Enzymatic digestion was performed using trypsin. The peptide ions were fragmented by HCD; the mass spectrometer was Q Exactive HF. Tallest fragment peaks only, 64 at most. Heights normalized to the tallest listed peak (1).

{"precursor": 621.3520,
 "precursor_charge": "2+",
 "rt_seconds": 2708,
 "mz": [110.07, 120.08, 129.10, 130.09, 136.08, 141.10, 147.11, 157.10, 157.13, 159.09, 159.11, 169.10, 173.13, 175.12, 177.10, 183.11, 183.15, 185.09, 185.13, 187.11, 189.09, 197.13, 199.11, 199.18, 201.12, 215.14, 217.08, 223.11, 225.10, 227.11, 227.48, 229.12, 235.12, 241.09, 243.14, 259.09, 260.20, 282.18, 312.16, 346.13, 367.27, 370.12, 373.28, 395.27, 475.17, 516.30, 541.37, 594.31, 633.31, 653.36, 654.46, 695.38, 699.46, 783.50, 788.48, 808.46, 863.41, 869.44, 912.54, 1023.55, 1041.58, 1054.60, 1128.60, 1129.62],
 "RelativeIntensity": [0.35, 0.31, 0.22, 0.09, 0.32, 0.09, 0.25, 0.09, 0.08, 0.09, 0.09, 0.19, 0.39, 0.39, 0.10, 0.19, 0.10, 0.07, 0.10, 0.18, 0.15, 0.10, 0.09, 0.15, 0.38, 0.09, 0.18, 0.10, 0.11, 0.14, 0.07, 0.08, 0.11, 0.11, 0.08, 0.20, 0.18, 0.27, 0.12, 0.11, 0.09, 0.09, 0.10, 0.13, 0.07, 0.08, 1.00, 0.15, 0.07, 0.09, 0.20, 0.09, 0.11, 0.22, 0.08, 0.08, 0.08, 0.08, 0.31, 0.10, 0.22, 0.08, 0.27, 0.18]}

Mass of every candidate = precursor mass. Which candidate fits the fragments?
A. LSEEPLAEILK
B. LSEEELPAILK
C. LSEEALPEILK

It's B: LSEEELPAILK. b and y ion matches: 8 for A, 10 for B and 8 for C.

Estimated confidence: 99%
Peak annotations: 129.10 y1-H2O | 130.09 y1-NH3 | 147.11 y1 | 173.13 a2 | 183.11 b2-H2O | 201.12 b2 | 260.20 y2 | 282.18 LPA internal | 312.16 b3-H2O | 346.13 SEE internal | 373.28 y3 | 395.27 LPAI internal | 475.17 SEEE internal | 541.37 y5 | 654.46 y6 | 783.50 y7 | 912.54 y8 | 1041.58 y9 | 1128.60 y10